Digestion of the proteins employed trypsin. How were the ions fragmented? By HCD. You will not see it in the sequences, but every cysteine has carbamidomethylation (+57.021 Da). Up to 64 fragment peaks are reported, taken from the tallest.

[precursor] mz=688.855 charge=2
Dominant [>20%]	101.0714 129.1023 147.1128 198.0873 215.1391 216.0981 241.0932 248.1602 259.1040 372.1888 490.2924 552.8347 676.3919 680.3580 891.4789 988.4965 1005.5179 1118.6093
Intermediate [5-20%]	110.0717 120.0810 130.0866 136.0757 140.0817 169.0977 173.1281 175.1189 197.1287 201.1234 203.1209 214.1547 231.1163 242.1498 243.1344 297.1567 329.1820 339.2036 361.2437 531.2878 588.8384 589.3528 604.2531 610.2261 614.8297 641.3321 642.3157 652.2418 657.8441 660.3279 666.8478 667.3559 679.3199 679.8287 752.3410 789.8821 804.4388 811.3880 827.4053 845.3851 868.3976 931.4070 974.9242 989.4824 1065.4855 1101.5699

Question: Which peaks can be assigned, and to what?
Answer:
| m/z | ion |
|---|---|
| 101.0714 | Q immonium |
| 129.1023 | y1-H2O |
| 130.0866 | y1-NH3 |
| 147.1128 | y1 |
| 197.1287 | int IT-H2O |
| 198.0873 | int SQ-H2O |
| 214.1547 | int QL-CO |
| 215.1391 | int IT |
| 216.0981 | int SQ |
| 241.0932 | b2-H2O |
| 242.1498 | int QL |
| 243.1344 | int EI |
| 248.1602 | y2 |
| 259.1040 | b2 |
| 361.2437 | y3 |
| 372.1888 | b3 |
| 490.2924 | y4 |
| 589.3528 | y5 |
| 614.8297 | y11-H2O(2+) |
| 676.3919 | y6 |
| 804.4388 | y7 |
| 891.4789 | y8 |
| 988.4965 | y9-NH3 |
| 1005.5179 | y9 |
| 1101.5699 | y10-NH3 |
| 1118.6093 | y10 |

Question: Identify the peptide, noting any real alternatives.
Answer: (+43.01)-SQLNSQSVEITK
P(correct): 0.99

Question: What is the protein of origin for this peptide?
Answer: General vesicular transport factor p115 (USO1, O60763), residues 799 to 810.

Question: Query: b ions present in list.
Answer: b2 and b3.